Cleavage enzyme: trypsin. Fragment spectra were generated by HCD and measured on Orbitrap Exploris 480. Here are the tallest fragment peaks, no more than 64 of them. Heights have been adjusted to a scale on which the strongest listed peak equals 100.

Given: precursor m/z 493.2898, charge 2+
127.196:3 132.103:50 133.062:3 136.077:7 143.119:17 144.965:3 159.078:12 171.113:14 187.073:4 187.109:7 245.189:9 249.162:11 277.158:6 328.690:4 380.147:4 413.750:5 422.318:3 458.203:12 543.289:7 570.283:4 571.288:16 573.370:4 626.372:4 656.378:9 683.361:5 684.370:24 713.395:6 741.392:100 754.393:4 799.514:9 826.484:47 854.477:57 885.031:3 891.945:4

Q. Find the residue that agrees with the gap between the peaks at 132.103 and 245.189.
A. The distance between the peaks is 113.086, which fits the residue mass of leucine or isoleucine (L/I), 113.084.

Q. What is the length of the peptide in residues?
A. Residues: 9.

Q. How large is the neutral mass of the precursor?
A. The neutral mass is 984.565 Da, from (m/z − 1.00728) × 2.

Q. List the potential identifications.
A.
1. DADRIIGLL [99%]

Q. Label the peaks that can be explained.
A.
y1+	132.103
internal IG-CO	143.119
a2+	159.078
internal IG	171.113
b2+	187.073
y2+	245.189
b4+	458.203
a5+	543.289
b5+	571.288
a6+	656.378
b6+	684.370
a7+	713.395
b7+	741.392
y7+	799.514
a8+	826.484
b8+	854.477